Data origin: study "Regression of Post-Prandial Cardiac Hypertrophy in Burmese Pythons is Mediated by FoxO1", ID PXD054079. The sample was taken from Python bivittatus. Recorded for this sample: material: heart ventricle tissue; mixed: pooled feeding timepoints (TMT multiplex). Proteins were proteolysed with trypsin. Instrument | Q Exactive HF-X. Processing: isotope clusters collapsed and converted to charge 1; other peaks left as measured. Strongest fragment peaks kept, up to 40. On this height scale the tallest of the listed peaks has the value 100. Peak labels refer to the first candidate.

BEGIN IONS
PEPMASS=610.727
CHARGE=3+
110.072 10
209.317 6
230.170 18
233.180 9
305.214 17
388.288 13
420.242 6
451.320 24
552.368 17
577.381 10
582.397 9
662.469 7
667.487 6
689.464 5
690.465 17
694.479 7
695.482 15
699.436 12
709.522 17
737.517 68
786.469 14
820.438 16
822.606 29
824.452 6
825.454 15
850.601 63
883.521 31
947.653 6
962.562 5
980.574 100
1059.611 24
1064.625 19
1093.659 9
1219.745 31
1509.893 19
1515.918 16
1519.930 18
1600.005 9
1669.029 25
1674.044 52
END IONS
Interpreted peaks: y1 +K[TMTpro] at 451.320; y2 +T at 552.368; y3 +F at 699.436; y4 +S at 786.469; y5 +P at 883.521; y6 +P at 980.574; y7 +L at 1093.659; b1 +[TMTpro]-K[TMTpro] at 737.517; b2 +L at 850.601; b3 +P at 947.653; y6-18 at 962.562; a1 at 709.522; a2 at 822.606; tag ion at 305.214
Candidate: [TMTpro]-K[TMTpro]LPPSFTK[TMTpro] [0.99]
Modifications: a TMTpro tag on the N-terminus, a TMTpro tag on K1 and a TMTpro tag on K8 | Elemental formula: C68[13C]21H147N13[15N]6O20 | Calculated mass: 1829.1596 Da | Share of listed intensity explained: 51% | Taxon: Python bivittatus | Observed mass: 1829.159 Da | Residues whose order the peaks leave open: none